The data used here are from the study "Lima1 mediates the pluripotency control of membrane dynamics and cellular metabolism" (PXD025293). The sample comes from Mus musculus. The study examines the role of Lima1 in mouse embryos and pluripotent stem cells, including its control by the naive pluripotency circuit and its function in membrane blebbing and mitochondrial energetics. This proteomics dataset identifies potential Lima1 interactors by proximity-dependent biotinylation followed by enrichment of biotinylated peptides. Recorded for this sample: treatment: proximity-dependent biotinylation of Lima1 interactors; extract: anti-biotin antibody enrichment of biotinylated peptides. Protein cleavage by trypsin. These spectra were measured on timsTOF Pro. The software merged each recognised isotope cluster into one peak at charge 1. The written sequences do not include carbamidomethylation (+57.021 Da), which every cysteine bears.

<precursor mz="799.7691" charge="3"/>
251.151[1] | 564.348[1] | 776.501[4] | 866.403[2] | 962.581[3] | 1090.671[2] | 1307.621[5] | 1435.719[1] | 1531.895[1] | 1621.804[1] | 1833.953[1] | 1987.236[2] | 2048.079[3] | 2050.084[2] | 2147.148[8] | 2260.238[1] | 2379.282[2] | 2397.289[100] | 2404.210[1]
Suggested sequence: HLVTLVLWKPGSVTPSSDFWK
Estimated probability: 90%
Mods: none
Elemental formula: C115H173N27O29
Theoretical neutral mass: 2396.2893 Da
Cleavages seen: 8 of 20
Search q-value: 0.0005
Source protein: Single Ig IL-1-related receptor (Sigirr, Q9JLZ8)
Position in protein: 280-300
Order taken from the database: T4-L5, V6-L7, P10-T14, P15-K21
Peak labels:
y7	866.403
y12	1307.621
y13	1435.719
y14	1621.804
y16	1833.953
y18	2048.079
y19	2147.148
y20	2260.238
b2	251.151
b5	564.348
b7	776.501
b8	962.581
b9	1090.671
b14	1531.895
p	2397.289